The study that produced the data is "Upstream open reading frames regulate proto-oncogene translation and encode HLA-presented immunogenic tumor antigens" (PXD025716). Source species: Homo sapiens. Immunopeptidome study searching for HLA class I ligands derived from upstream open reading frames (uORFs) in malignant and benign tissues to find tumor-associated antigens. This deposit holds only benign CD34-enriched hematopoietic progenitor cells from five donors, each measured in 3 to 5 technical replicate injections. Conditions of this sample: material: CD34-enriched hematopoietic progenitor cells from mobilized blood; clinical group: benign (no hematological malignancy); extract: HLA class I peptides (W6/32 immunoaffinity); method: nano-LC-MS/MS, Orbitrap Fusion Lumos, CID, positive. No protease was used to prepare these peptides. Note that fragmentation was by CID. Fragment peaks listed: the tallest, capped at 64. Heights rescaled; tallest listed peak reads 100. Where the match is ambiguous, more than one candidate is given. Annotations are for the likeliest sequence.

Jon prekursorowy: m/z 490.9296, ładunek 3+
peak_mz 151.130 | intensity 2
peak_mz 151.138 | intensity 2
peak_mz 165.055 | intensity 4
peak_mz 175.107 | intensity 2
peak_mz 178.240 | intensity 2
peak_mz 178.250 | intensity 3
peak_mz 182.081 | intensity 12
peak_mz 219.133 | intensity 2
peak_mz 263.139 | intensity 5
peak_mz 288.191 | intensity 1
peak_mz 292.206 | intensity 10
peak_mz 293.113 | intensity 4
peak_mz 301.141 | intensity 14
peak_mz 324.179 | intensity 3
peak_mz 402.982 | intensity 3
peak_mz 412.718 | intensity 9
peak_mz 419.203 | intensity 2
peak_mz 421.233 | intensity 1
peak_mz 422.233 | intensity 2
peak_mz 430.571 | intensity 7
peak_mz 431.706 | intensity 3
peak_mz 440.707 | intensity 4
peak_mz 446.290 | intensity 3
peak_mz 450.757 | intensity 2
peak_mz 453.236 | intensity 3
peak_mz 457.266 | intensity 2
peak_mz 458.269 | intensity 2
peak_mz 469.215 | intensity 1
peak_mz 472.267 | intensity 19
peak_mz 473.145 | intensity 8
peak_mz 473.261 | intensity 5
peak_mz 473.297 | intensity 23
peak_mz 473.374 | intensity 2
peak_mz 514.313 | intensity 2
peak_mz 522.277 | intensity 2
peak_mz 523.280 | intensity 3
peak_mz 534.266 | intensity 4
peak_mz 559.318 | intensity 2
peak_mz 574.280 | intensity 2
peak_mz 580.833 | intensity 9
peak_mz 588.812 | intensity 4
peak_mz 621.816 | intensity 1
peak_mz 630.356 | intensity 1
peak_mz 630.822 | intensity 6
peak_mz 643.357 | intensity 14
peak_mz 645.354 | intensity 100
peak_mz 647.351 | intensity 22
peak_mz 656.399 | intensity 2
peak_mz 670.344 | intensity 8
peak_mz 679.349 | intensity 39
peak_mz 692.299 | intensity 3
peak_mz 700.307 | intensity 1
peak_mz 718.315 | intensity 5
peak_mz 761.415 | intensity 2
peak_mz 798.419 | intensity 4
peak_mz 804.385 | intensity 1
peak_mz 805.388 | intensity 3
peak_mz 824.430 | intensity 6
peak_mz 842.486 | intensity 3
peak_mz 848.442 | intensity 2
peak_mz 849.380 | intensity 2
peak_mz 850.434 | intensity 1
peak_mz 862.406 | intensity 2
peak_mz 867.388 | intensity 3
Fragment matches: {"182.081": "y1", "824.430": "y6", "412.718": "y6^2+", "574.280": "y9^2+", "630.822": "y10^2+", "679.349": "y11^2+", "453.236": "y11^3+", "647.351": "b6", "324.179": "b6^2+", "450.757": "b8^2+", "580.833": "b10^2+", "645.354": "b11^2+", "293.113": "y2-18", "621.816": "y10-18^2+", "670.344": "y11-18^2+", "514.313": "b5-18", "534.266": "int PIHAD", "643.357": "int PRLFE"}
Best match: IPIHADPRLFEY
Chance of being right: 99%
Modifications: none; Theoretical neutral mass: 1469.7667 Da; Error: +0.2 ppm; Intensity explained: 58%; From protein: DNA-directed RNA polymerases I and III subunit RPAC1 (POLR1C, O15160); Location: 113-124; Organism: Homo sapiens; Observed mass: 1469.767 Da; Order taken from the database: H4-D6, P7-R8, L9-F10